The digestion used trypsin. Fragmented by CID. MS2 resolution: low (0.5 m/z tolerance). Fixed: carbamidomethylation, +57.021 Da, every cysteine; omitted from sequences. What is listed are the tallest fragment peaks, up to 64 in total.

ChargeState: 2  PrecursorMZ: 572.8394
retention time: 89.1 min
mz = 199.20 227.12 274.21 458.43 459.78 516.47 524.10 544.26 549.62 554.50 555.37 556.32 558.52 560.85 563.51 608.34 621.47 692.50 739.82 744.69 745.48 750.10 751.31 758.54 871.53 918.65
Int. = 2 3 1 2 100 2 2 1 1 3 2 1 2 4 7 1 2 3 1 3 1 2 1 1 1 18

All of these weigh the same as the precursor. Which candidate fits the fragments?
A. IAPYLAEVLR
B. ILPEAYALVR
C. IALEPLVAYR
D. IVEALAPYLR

It's B: ILPEAYALVR. Matches (b and y ions) = 3 for A, 11 for B, 3 for C and 1 for D.

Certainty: 0.99
Assigned peaks: b2 = 227.12, y8(2+) = 459.78, y6 = 692.50, y8 = 918.65